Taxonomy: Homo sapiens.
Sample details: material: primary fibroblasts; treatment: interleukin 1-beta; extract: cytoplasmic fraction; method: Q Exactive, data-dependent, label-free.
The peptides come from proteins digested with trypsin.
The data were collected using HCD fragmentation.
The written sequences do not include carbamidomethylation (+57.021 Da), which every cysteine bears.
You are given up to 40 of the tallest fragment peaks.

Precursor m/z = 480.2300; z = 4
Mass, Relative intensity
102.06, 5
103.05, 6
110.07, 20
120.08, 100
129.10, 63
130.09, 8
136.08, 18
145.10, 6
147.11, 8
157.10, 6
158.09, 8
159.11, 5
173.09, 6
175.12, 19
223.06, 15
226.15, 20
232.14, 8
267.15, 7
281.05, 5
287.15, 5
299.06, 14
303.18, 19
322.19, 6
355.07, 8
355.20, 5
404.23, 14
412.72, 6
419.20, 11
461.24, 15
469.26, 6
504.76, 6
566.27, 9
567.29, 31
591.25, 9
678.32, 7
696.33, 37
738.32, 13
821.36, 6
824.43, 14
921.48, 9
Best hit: FFRN[Deamidated]GDTASPKEYTAGR - 0.90
PTMs: deamidation on N4 | Molecular formula: C84H124N24O28 | Intensity explained: 68% | Organism: Homo sapiens | Neutral mass: 1916.891 Da | Order not shown by the fragments: F1-N4, G5-D6, T7-A8
Annotation:
120.08,immonium F
696.33,y6
567.29,y5
226.15,PK internal
175.12,y1
303.18,y3
136.08,immonium Y
461.24,y8(2+)
824.43,y7
404.23,y4
738.32,b6
419.20,FRN[Deamidated] internal
921.48,y8
566.27,b4
232.14,y2
158.09,y1-NH3
267.15,a2
678.32,y6-H2O
504.76,y9(2+)
821.36,b7-H2O
145.10,TA-CO internal
412.72,y7(2+)
173.09,TA internal
355.20,PKE internal
102.06,immonium E